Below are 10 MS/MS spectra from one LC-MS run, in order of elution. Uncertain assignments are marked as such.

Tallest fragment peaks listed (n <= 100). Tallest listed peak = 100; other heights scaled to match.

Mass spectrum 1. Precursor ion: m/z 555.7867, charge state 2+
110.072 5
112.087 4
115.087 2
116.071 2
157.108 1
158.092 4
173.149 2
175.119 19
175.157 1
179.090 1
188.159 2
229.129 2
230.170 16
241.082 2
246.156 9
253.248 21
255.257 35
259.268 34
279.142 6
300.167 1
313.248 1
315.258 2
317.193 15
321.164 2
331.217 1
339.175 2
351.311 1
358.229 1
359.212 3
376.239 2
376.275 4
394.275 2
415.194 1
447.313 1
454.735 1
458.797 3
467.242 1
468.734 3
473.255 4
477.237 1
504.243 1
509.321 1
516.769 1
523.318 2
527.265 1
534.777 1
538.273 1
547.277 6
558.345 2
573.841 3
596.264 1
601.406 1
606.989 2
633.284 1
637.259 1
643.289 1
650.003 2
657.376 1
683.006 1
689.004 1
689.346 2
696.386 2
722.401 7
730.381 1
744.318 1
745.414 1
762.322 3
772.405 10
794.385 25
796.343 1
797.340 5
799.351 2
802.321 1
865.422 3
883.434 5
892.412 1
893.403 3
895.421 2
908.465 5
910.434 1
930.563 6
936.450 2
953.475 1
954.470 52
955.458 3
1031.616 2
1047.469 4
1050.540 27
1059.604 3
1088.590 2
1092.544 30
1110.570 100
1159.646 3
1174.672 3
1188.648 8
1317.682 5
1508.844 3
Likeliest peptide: (+229.16)-ENIADAAR, carrying a sodium ion in place of a proton (+21.982 Da) at an undetermined site
Reliability: 90%
Competing matches: none close
Precursor neutral mass: 1109.559 Da
Matched peaks: p = 1110.570 | b5 = 794.385 | y1 = 175.119 | intact tag = 230.170 | y3 = 317.193 | y2 = 246.156 | p-NH3++ = 547.277 | a7 = 908.465 | y1-NH3 = 158.092 | b2 = 473.255 | immonium R-NH3 = 112.087 | b1 = 359.212 | b6 = 865.422 | y2-NH3 = 229.129 | b7 = 936.450 | a3 = 558.345 | b4 = 657.376 | a1 = 331.217 | y1-H2O = 157.108 | y3-NH3 = 300.167

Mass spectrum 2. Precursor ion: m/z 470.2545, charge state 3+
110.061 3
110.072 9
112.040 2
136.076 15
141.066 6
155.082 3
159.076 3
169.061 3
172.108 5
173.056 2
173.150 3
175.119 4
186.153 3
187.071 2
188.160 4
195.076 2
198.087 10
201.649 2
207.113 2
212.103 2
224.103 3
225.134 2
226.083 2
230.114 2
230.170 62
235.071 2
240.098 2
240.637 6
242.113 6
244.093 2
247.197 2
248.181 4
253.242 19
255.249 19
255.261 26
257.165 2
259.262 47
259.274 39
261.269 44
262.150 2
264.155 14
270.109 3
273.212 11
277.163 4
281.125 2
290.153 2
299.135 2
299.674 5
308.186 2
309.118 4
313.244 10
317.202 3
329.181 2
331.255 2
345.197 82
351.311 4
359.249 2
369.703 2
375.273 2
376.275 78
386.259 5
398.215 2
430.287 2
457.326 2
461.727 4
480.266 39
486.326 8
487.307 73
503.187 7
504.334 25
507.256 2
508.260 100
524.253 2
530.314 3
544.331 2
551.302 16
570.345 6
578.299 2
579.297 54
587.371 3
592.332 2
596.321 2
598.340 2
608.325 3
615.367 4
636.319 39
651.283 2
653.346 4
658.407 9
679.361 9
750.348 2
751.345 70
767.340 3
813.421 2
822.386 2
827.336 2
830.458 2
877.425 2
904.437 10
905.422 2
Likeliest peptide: (+229.16)-DYAGDAT(-18.01)QK(+229.16)
Reliability: 90%
Competing matches: none close
Share of listed intensity explained: 62%; Precursor neutral mass: 1407.742 Da
Matched peaks: b2 = 508.260 | b1 = 345.197 | y1 = 376.275 | y2-NH3 = 487.307 | b5 = 751.345 | intact tag = 230.170 | b3 = 579.297 | b4 = 636.319 | a2 = 480.266 | y2 = 504.334 | a3 = 551.302 | immonium Y = 136.076 | y4 = 658.407 | y2-H2O = 486.326 | y3-NH3 = 570.345 | y3 = 587.371 | a1 = 317.202 | int DAT(-18.01) = 270.109 | int DA-CO = 159.076 | int AT(-18.01) = 155.082 | a4 = 608.325 | int GD = 173.056 | y6 = 830.458 | y1-NH3 = 359.249 | b6 = 822.386 | a7 = 877.425 | b7 = 905.422 | int T(-18.01)Q = 212.103 | int AGD = 244.093 | int DA = 187.071

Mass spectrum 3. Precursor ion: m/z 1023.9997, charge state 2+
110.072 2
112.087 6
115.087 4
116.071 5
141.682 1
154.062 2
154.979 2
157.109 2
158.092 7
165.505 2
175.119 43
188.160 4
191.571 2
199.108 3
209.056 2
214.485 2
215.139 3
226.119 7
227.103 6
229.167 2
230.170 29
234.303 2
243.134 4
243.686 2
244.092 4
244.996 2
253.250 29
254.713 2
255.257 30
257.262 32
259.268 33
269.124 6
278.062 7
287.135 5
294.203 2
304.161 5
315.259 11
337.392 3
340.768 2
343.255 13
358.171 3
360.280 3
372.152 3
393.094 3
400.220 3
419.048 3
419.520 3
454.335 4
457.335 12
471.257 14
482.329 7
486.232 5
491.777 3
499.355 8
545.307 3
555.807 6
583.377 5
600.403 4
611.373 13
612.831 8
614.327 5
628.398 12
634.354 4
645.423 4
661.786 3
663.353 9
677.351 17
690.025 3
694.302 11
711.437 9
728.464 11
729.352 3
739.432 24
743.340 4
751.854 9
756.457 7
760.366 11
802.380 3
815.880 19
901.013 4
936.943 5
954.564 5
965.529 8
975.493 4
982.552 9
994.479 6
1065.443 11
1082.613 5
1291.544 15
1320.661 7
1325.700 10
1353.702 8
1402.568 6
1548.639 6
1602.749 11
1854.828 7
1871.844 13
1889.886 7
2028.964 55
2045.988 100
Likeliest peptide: [+229.1629]-LREQPEQNEC[+45.9877]QLER
Reliability: 90%
Competing matches: none close
Precursor neutral mass: 2045.985 Da
Matched peaks: y1 = 175.119 | intact tag = 230.170 | b4-NH3 = 739.432 | b11++ = 815.880 | b9++ = 677.351 | y10 = 1291.544 | b3-NH3 = 611.373 | b1 = 343.255 | b3 = 628.398 | y8 = 1065.443 | a4 = 728.464 | y5 = 694.302 | a1 = 315.259 | a9 = 1325.700 | b6 = 982.552 | b10++ = 751.854 | b6-NH3 = 965.529 | b2 = 499.355 | b9 = 1353.702 | b8++ = 612.831 | b2-NH3 = 482.329 | y1-NH3 = 158.092 | b4 = 756.457 | b7++ = 555.807 | y12 = 1548.639 | immonium R-NH3 = 112.087 | y11-NH3 = 1402.568 | b13++ = 936.943 | y2 = 304.161 | a6 = 954.564 | y2-NH3 = 287.135 | a3 = 600.403 | b10-NH3++ = 743.340 | y4 = 545.307 | int EQN = 372.152 | y3-NH3 = 400.220 | y1-H2O = 157.109

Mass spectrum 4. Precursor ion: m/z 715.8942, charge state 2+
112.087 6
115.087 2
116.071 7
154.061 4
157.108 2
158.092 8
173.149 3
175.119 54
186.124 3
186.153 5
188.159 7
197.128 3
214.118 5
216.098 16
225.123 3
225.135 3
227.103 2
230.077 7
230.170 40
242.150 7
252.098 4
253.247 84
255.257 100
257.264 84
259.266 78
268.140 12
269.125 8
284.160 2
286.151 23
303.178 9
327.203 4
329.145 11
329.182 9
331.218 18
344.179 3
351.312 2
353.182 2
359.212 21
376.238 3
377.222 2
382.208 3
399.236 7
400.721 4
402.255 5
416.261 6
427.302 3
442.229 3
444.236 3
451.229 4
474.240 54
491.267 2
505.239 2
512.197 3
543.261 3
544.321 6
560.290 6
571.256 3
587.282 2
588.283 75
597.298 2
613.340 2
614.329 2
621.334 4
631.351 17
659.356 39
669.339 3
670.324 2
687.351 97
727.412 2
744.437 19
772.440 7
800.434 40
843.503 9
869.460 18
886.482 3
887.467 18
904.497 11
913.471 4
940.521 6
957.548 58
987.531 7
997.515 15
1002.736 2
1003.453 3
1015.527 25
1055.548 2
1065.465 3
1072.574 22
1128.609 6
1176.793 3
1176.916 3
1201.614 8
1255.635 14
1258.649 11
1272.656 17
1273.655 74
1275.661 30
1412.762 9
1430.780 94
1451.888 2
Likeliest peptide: (+229.16)-EDNVISQIQR
Reliability: 99%
Competing matches: none close
Share of listed intensity explained: 58%; Precursor neutral mass: 1429.774 Da
Matched peaks: b4 = 687.351 | p = 1430.780 | b3 = 588.283 | y8 = 957.548 | b2 = 474.240 | y1 = 175.119 | intact tag = 230.170 | b5 = 800.434 | a4 = 659.356 | b7 = 1015.527 | y2-NH3 = 286.151 | y9 = 1072.574 | b1 = 359.212 | y6 = 744.437 | a1 = 331.218 | b6-H2O = 869.460 | b6 = 887.467 | y5 = 631.351 | int SQ = 216.098 | b7-H2O = 997.515 | int DNV = 329.145 | y2 = 303.178 | y7 = 843.503 | int ISQ = 329.182 | y1-NH3 = 158.092 | y3-NH3 = 399.236 | int QI = 242.150 | a5 = 772.440 | int DN = 230.077 | a7 = 987.531 | y3 = 416.261 | y4 = 544.321 | a3 = 560.290 | b8 = 1128.609 | y8-NH3 = 940.521 | immonium R-NH3 = 112.087 | int NV = 214.118 | int NVI = 327.203 | int DNVI = 442.229 | b4-H2O = 669.339 | int NV-CO = 186.124 | b3-NH3 = 571.256 | y1-H2O = 157.108 | b4-NH3 = 670.324 | y5-H2O = 613.340 | y9-NH3 = 1055.548 | y5-NH3 = 614.329 | y6-NH3 = 727.412

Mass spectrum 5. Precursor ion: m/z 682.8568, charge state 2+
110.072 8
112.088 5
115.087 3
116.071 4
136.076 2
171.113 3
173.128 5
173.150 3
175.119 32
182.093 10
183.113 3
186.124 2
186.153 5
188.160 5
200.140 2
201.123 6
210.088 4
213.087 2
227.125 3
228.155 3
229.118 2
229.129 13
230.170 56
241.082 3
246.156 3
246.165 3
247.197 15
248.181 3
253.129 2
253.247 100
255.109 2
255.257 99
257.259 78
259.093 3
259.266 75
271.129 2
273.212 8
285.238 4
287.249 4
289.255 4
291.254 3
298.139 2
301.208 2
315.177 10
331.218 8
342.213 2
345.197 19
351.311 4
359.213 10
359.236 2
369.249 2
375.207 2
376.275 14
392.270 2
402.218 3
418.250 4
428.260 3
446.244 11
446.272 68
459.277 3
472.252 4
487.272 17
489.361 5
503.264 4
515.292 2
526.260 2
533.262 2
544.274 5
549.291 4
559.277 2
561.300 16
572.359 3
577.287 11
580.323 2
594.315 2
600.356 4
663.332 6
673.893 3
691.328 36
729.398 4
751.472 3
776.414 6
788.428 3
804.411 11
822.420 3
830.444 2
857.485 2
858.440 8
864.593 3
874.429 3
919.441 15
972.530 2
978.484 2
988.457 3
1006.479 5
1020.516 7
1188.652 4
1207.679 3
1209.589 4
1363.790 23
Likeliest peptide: (+229.16)-DTMNIN(+0.98)SLAR
Reliability: 99%
Competing matches: none close
Share of listed intensity explained: 35%; Precursor neutral mass: 1363.699 Da
Matched peaks: y4 = 446.272 | intact tag = 230.170 | b4 = 691.328 | y1 = 175.119 | b1 = 345.197 | y5 = 561.300 | b6 = 919.441 | y2-NH3 = 229.129 | b2 = 446.244 | b3 = 577.287 | b5 = 804.411 | y9 = 1020.516 | a5 = 776.414 | a4 = 663.332 | y5-NH3 = 544.274 | b7 = 1006.479 | immonium R-NH3 = 112.088 | a3 = 549.291 | a2 = 418.250 | y2 = 246.156 | y7 = 788.428 | y4-H2O = 428.260 | b7-H2O = 988.457 | y3-NH3 = 342.213 | y3 = 359.236 | b3-H2O = 559.277

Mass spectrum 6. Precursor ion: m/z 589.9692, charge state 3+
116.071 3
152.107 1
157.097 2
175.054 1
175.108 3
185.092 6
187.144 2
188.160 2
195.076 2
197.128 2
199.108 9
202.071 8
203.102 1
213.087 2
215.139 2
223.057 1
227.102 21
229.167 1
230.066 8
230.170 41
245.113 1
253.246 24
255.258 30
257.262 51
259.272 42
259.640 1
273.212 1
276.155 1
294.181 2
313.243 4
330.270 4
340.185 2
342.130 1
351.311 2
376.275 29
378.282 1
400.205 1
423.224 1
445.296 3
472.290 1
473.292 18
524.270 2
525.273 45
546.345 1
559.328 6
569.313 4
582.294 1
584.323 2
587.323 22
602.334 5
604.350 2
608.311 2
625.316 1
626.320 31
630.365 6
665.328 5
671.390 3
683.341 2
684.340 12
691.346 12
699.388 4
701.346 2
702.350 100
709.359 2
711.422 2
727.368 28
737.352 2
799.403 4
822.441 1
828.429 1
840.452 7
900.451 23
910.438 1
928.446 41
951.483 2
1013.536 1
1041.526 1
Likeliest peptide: [+229.1629]-EK[+100.0160]DPELTTC[+45.9877]K[+229.1629]
Reliability: 40%
Competing matches: none close
Precursor neutral mass: 1766.886 Da
Matched peaks: b3 = 702.350 | y2 = 525.273 | b5 = 928.446 | intact tag = 230.170 | y3 = 626.320 | y1 = 376.275 | y4 = 727.368 | a5 = 900.451 | b2 = 587.323 | int PE = 227.102 | b3-H2O = 684.340 | int PE-CO = 199.108 | y5 = 840.452 | int DP-CO = 185.092 | a2 = 559.328 | b2-H2O = 569.313 | b4 = 799.403 | int TT-CO = 175.108 | int DP = 213.087 | int LT = 215.139 | int LT-CO = 187.144 | int LT-H2O = 197.128 | int PEL = 340.185 | y6-H2O = 951.483 | y4-H2O = 709.359 | y3-H2O = 608.311 | int TT = 203.102 | b5-H2O = 910.438 | int DPE = 342.130 | b6 = 1041.526 | b4++ = 400.205 | a6 = 1013.536 | y5-H2O = 822.441

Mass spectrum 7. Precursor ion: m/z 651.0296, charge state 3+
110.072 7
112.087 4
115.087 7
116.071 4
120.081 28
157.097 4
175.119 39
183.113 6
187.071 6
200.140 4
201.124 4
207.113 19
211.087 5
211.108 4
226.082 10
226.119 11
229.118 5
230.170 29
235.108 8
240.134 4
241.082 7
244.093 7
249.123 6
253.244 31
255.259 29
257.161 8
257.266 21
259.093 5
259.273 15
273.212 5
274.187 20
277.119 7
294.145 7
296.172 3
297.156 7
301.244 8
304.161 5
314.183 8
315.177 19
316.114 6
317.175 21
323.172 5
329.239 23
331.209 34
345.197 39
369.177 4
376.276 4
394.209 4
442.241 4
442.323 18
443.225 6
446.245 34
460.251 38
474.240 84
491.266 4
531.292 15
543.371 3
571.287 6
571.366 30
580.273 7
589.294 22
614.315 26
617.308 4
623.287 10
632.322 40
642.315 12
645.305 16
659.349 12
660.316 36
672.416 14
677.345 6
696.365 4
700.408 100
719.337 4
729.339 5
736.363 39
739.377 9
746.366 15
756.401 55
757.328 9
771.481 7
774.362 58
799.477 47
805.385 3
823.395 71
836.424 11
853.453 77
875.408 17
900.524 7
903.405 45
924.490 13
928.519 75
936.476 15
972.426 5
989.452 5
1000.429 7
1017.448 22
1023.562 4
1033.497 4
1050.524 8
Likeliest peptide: (+229.16)-VIEEVEVAPPQAGEVR
Reliability: 99%
Competing matches: none close
Share of listed intensity explained: 40%; Precursor neutral mass: 1950.067 Da
Matched peaks: b4 = 700.408 | y8 = 853.453 | b6 = 928.519 | y7 = 756.401 | b5 = 799.477 | y1 = 175.119 | y4 = 460.251 | b3 = 571.366 | intact tag = 230.170 | b1 = 329.239 | y2 = 274.187 | b2 = 442.323 | y5 = 531.292 | a4 = 672.416 | y9 = 924.490 | y6 = 659.349 | y6-NH3 = 642.315 | y8-NH3 = 836.424 | y7-NH3 = 739.377 | a1 = 301.244 | y2-NH3 = 257.161 | a6 = 900.524 | int PQA = 297.156 | int PPQAGE = 580.273 | a5 = 771.481 | y4-NH3 = 443.225 | int PPQ = 323.172 | y10 = 1023.562 | y4-H2O = 442.241 | immonium R-NH3 = 112.087 | int APPQ = 394.209 | a3 = 543.371

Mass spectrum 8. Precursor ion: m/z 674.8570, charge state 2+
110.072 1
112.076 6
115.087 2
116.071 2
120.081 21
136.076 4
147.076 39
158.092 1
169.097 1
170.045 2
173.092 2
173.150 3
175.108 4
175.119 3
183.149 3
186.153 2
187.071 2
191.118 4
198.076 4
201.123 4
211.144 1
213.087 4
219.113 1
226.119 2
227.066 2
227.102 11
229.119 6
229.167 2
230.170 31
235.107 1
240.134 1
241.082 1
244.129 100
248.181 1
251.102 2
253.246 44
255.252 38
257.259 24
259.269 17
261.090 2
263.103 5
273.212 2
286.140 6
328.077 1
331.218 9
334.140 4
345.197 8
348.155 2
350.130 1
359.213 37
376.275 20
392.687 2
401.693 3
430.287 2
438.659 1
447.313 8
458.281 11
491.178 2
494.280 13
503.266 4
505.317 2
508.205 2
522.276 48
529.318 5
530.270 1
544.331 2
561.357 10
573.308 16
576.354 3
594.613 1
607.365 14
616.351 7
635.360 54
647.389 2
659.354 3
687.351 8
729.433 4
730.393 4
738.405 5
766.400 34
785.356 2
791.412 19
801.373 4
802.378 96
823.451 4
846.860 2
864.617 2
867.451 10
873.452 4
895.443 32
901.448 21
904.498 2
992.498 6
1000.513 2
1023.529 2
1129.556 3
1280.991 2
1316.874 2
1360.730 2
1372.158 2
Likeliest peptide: (+229.16)-EYLMEPLPQ
Reliability: 99%
Competing matches: none close
Share of listed intensity explained: 46%; Precursor neutral mass: 1347.699 Da
Matched peaks: y2 = 244.129 | b3 = 635.360 | b2 = 522.276 | y1 = 147.076 | b1 = 359.213 | b4 = 766.400 | b5 = 895.443 | intact tag = 230.170 | a3 = 607.365 | a2 = 494.280 | y2-NH3 = 227.102 | a5 = 867.451 | a1 = 331.218 | b6 = 992.498 | a4 = 738.405 | immonium Y = 136.076 | int PL-CO = 183.149 | int ME = 261.090 | y2-H2O = 226.119 | int PL = 211.144

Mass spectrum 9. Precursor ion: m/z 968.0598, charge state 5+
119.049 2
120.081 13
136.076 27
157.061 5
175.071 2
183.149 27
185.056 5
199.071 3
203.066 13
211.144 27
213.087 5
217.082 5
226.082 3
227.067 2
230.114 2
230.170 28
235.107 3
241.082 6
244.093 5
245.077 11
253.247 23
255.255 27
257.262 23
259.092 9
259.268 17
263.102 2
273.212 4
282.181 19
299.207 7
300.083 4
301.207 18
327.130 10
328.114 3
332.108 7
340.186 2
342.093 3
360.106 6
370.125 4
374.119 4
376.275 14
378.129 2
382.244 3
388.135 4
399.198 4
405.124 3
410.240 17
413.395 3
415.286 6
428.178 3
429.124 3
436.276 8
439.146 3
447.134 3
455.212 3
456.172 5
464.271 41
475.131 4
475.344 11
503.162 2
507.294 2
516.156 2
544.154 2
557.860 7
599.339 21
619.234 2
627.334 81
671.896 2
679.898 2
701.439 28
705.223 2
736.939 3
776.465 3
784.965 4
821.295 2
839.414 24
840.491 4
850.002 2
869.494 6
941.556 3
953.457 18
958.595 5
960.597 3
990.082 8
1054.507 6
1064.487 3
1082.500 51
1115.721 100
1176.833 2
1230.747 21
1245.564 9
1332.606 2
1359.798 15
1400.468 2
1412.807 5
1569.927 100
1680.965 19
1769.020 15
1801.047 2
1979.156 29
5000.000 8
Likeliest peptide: (+229.16)-AYYPDNEYSDEDDFSDSDEEEIPLAQPIEN(+0.98)GK(+229.16)PEVK(+229.16)
Reliability: 99%
Competing matches: none close
Share of listed intensity explained: 84%; Precursor neutral mass: 4835.263 Da
Matched peaks: y10 = 1569.927 | y6 = 1115.721 | b3 = 627.334 | b7 = 1082.500 | b2 = 464.271 | y14 = 1979.156 | y4 = 701.439 | intact tag = 230.170 | immonium Y = 136.076 | int IP = 211.144 | int IP-CO = 183.149 | b5 = 839.414 | a3 = 599.339 | y7 = 1230.747 | int PLA = 282.181 | y11-NH3 = 1680.965 | b1 = 301.207 | b6 = 953.457 | int PLAQ = 410.240 | y12 = 1769.020 | y8 = 1359.798 | y1 = 376.275 | immonium F = 120.081 | int SD = 203.066 | int DE = 245.077 | y2 = 475.344 | int PDN = 327.130 | int EE = 259.092 | b8 = 1245.564 | a2 = 436.276 | y14++ = 990.082 | int SDE = 332.108 | int EE-H2O = 241.082 | int PIEN(+0.98)GK(+229.16) = 869.494 | int GK(+229.16) = 415.286 | int DED = 360.106 | a7 = 1054.507 | int PD = 213.087 | int PDNE = 456.172 | int DE-CO = 217.082 | int SD-H2O = 185.056 | int NE = 244.093 | int EEE-H2O = 370.125 | a1 = 273.212 | int EEE = 388.135 | int DEE = 374.119 | y11-H2O++ = 840.491 | int DEDD = 475.131 | int PIEN(+0.98) = 455.212 | int SDSD = 405.124 | int NE-H2O = 226.082 | int DED-H2O = 342.093 | y9++ = 736.939 | b7-H2O = 1064.487 | int SDED = 447.134 | int FS = 235.107 | y10-H2O++ = 776.465 | y13++ = 941.556 | int SD-CO = 175.071 | int EIP = 340.186 | b9 = 1332.606 | int PDNEY = 619.234 | int PLAQP = 507.294 | int DDF = 378.129 | int DE-H2O = 227.067 | int DF = 263.102 | int DEEE = 503.162

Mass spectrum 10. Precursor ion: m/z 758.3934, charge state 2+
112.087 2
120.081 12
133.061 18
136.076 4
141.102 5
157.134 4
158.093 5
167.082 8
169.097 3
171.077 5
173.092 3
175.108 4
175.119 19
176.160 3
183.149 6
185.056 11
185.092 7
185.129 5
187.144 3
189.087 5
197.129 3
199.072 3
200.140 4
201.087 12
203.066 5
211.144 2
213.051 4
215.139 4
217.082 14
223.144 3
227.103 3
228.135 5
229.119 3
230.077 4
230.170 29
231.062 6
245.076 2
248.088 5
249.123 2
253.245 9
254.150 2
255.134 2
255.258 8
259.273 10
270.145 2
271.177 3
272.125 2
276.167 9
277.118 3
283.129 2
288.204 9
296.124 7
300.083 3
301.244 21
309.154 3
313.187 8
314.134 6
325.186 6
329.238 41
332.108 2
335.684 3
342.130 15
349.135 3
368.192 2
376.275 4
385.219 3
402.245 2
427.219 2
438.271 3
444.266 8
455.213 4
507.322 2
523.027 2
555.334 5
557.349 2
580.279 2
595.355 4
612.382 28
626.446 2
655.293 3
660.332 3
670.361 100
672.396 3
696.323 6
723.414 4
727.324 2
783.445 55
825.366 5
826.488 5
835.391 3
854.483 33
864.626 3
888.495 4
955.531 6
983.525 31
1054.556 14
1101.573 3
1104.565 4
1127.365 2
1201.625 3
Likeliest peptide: (+229.16)-VPEDLAEAITDN
Reliability: 99%
Competing matches: none close
Share of listed intensity explained: 59%; Precursor neutral mass: 1514.772 Da
Matched peaks: b4 = 670.361 | b5 = 783.445 | b1 = 329.238 | b6 = 854.483 | b7 = 983.525 | intact tag = 230.170 | a1 = 301.244 | y1 = 133.061 | int PED = 342.130 | b8 = 1054.556 | int TD = 217.082 | int AE = 201.087 | y2-NH3 = 231.062 | a7 = 955.531 | y2 = 248.088 | int TD-CO = 189.087 | b3 = 555.334 | a6 = 826.488 | int LA = 185.129 | int IT = 215.139 | int PEDL = 455.213 | int LA-CO = 157.134 | y2-H2O = 230.077 | int AE-CO = 173.092 | int IT-H2O = 197.129 | y3 = 349.135 | int PEDLAE = 655.293 | int PE = 227.103 | int DL = 229.119 | int TD-H2O = 199.072 | int IT-CO = 187.144 | int ED = 245.076 | int AEA = 272.125 | y3-NH3 = 332.108

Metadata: Taxonomy: Lathyrus oleraceus subsp. oleraceus. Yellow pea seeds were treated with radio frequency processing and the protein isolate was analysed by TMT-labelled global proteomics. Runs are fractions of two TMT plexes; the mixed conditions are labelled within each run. Conditions of this sample: material: seed protein isolate. Proteolysis: trypsin. MS/MS acquired on Q Exactive.